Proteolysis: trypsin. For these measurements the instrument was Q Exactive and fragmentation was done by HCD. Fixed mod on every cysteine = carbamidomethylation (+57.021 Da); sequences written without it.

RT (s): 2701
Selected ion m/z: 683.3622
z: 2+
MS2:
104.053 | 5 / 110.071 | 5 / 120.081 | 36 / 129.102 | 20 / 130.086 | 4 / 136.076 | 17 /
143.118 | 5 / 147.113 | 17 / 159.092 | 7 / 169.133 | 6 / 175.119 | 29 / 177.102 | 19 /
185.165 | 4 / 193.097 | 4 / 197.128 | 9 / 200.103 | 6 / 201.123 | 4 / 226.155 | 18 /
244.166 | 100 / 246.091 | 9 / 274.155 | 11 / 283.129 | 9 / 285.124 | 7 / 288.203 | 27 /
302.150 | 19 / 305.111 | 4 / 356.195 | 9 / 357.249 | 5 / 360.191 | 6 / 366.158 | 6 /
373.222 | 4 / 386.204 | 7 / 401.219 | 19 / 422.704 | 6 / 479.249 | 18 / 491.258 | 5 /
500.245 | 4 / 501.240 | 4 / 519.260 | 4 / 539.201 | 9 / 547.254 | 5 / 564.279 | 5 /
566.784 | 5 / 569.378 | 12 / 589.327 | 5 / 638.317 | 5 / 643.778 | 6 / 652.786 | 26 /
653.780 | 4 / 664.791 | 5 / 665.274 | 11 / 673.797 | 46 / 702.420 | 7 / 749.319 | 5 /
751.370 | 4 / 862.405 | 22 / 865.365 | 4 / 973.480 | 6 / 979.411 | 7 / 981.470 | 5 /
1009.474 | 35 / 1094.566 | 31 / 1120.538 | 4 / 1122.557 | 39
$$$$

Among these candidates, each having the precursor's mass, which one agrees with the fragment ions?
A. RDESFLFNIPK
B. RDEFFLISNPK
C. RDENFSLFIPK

The answer is C.

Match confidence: secure, 99%
Fragment assignments: 147.11 y_1 | 244.17 y_2 | 357.25 y_3 | 749.32 b_6 | 862.41 b_7 | 1009.47 b_8 | 1122.56 b_9 | 129.10 y_1-H2O | 130.09 y_1-NH3 | 226.16 y_2-H2O | 366.16 b_6-H2O^2 | 422.70 b_7-H2O^2 | 1094.57 a_9 | 120.08 imm(F)